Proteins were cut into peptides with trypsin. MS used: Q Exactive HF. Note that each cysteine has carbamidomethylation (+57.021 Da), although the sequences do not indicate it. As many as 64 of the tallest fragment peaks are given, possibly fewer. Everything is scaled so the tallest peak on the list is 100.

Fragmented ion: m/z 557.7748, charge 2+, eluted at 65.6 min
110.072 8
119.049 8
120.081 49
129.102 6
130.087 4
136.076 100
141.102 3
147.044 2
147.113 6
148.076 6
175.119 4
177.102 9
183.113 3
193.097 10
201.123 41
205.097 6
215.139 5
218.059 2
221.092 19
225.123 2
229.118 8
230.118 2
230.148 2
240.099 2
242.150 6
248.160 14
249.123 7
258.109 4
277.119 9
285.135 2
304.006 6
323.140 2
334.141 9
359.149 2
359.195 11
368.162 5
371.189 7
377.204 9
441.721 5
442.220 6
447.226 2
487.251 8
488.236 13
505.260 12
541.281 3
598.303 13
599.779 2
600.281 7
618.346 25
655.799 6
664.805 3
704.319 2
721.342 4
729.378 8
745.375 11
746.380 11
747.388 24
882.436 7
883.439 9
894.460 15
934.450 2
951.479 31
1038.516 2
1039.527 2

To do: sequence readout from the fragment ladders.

The precursor is at m/z 557.7748, its charge is 2+, and its neutral mass is 1113.535 Da.

From a start of water plus a proton (19.018), the y ions read from the C-terminal end:
y1 147.113: +128.095 = K
y2 248.160: +101.047 = T
y3 377.204: +129.044 = E
y4 505.260: +128.056 = Q
y5 618.346: +113.086 = L/I
y6 747.388: +129.042 = E
y7 894.460: +147.072 = F
y8 951.479: +57.019 = G
MH+ minus the last y ion: 163.06 = Y

b series, reading in from the N-terminus, initial value a proton (1.007):
b2 221.092: +220.085 = a gap, perhaps G + Y
b3 368.162: +147.070 = F

The matching sequence is YGFEIQETK, which has a calculated mass of 1113.534 Da. These steps cannot tell L from I.

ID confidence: 99%
What each peak is: 147.113 [y1] | 248.160 [y2] | 377.204 [y3] | 505.260 [y4] | 618.346 [y5] | 747.388 [y6] | 894.460 [y7] | 951.479 [y8] | 221.092 [b2] | 368.162 [b3] | 129.102 [y1-H2O] | 130.087 [y1-NH3] | 230.148 [y2-H2O] | 359.195 [y3-H2O] | 487.251 [y4-H2O] | 488.236 [y4-NH3] | 729.378 [y6-H2O] | 934.450 [y8-NH3] | 193.097 [a2] | 177.102 [int(GF-CO)] | 205.097 [int(GF)] | 240.099 [int(QE-H2O)] | 242.150 [int(IQ)] | 249.123 [int(FE-CO)] | 258.109 [int(QE)] | 277.119 [int(FE)] | 334.141 [int(GFE)] | 447.226 [int(GFEI)] | 120.081 [immonium F] | 136.076 [immonium Y]
Looks chimeric with: DLLECGVHFGHQTR [z=3] - 175.119 [y1] | 229.118 [b2] | 541.281 [y4] | 598.303 [y5] | 745.375 [y6] | 882.436 [y7]